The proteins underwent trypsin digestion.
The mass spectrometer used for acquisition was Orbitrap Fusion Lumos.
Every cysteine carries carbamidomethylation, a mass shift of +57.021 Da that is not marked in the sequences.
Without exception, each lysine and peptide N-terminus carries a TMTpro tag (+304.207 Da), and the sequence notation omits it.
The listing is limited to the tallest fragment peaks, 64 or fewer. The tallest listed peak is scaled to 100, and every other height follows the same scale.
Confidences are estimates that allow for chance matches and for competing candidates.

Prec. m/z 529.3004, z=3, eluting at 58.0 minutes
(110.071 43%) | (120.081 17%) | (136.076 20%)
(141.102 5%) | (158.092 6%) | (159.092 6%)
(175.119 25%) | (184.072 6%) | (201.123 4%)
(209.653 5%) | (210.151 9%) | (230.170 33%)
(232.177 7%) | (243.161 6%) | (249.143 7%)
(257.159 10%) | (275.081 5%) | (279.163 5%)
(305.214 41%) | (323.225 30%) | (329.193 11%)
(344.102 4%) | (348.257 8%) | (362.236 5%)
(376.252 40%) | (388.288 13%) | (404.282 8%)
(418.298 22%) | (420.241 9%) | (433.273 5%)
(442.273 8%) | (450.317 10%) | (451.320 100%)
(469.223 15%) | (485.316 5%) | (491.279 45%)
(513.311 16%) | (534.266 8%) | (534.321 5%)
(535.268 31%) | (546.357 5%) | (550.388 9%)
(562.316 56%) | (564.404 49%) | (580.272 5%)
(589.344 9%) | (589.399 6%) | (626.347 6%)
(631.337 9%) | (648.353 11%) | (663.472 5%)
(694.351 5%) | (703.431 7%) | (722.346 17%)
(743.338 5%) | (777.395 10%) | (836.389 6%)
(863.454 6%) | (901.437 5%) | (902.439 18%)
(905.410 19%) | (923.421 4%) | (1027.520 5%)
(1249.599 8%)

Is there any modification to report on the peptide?
Yes, this peptide has deamidation on N2.

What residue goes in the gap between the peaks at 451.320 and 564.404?
Here the gap is 113.084, a match for leucine or isoleucine (L/I) with its residue mass of 113.084.

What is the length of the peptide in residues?
It has 9 residues.

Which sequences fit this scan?
AN(+0.98)ACNSVIK
Assignment confidence: confident

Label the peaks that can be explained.
| m/z | ion |
|---|---|
| 451.320 | y1 |
| 562.316 | b3 |
| 564.404 | y2 |
| 491.279 | b2 |
| 305.214 | cleaved tag |
| 376.252 | b1 |
| 905.410 | b6-H2O |
| 722.346 | b4 |
| 348.257 | a1 |
| 836.389 | b5 |
| 663.472 | y3 |
| 534.321 | a3 |
| 694.351 | a4 |
| 923.421 | b6 |

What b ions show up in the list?
b1, b2, b3, b4, b5 and b6.

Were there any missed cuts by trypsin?
None were missed.